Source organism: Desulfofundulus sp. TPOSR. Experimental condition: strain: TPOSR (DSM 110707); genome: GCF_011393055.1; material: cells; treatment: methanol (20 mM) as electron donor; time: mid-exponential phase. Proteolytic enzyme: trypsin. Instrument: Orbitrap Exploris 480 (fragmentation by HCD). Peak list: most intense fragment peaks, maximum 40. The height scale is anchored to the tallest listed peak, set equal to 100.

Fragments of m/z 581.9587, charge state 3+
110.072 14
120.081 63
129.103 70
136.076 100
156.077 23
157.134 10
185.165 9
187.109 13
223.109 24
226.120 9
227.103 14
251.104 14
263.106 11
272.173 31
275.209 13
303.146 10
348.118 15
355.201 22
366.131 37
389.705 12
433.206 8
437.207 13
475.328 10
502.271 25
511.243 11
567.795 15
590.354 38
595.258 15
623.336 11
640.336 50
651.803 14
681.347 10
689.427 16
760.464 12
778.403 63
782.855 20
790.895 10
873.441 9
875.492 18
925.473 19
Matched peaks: 156.077: y1, 303.146: y2, 511.243: y4, 681.347: y6, 778.403: y7, 389.705: y7^2, 925.473: y8, 640.336: y11^2, 790.895: y14^2, 251.104: b2, 366.131: b3, 348.118: b3-H2O, 223.109: a2, 227.103: PE internal, 355.201: PEK internal, 502.271: PEKF internal, 623.336: PGIAHF internal, 110.072: immonium H, 120.081: immonium F, 136.076: immonium Y
ID: YSDVPEKFPGIAHFH, 0.99
PTMs: none
Formula: C83H114N20O22
Precursor error: +7.2 ppm
Backbone bonds with an ion: 10 of 14
Precursor neutral mass: 1742.854 Da
Cleavage: one end was not made by the enzyme
Order taken from the database: P5-K7, G10-I11, A12-H13